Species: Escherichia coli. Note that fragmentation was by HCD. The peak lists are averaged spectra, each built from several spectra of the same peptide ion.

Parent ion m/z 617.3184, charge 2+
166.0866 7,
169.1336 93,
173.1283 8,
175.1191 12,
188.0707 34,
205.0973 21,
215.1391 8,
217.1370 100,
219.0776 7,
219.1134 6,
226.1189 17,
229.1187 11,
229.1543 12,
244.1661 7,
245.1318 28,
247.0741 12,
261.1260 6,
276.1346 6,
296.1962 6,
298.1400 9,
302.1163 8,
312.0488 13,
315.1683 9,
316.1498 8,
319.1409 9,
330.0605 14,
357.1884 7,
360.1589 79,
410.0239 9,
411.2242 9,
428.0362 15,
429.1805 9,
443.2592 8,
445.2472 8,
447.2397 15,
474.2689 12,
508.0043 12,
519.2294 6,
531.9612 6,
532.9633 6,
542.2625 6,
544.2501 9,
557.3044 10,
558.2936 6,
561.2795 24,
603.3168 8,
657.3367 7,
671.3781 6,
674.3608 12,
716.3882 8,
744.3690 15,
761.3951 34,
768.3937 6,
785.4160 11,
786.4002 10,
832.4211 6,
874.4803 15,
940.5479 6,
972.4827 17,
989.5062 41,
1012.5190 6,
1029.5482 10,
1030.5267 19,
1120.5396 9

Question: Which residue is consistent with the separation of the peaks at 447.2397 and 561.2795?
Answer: Observed difference: 114.0398. Matching residue: asparagine (N). Residue mass: 114.0429.

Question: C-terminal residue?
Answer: Residue: tryptophan (W).

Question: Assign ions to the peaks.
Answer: 205.10 (y1), 217.14 (a2), 219.08 (internal-MD-28), 229.12 (internal-DL), 245.13 (b2), 247.07 (internal-MD), 298.14 (internal-DLS-18), 302.12 (y2-17), 315.17 (internal-SIN), 316.15 (internal-DLS), 319.14 (y2), 357.19 (internal-NKN), 360.16 (b3), 443.26 (internal-SINK), 447.24 (y3), 542.26 (b5-18), 544.25 (y4-17), 561.28 (y4), 657.34 (y5-17), 674.36 (y5), 744.37 (y6-17), 761.40 (y6), 874.48 (y7), 972.48 (y8-17), 989.51 (y8), 1012.52 (b9-17), 1029.55 (b9), 1120.54 (y9)

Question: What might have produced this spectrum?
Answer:
1. LMDLSINKNW 0.99

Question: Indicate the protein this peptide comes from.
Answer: Glutamate decarboxylase alpha (gadA, P69908), residues 75 to 84 (shared; other genes: 1).

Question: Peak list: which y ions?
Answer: y1, y2, y3, y4, y5, y6, y7, y8 and y9.